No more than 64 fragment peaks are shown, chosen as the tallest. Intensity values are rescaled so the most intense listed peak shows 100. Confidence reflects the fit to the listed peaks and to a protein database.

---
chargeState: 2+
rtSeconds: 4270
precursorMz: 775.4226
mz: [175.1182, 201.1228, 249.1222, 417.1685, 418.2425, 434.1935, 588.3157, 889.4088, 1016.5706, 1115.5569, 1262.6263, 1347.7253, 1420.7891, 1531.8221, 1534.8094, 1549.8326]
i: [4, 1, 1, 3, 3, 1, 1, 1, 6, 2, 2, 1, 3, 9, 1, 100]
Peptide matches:
#1 EFTRPEEIIFLR 0.99
Modifications: none
Chemical formula: C72H112N18O20
Monoisotopic mass: 1548.8300 Da
Error: +0.4 ppm
Bonds covered: 6 of 11
Species: Homo sapiens
Fragment annotation:
175.1182,y1
249.1222,a2
418.2425,y3-NH3
889.4088,b7
1016.5706,y8
1115.5569,b9
1262.6263,b10
1420.7891,y11
1549.8326,p

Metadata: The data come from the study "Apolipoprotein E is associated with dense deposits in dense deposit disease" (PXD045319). Sampled organism(s): Homo sapiens. Recorded for this sample: material: laser-microdissected glomeruli (FFPE kidney biopsy); clinical group: dense deposit disease. The enzyme used for digestion was trypsin.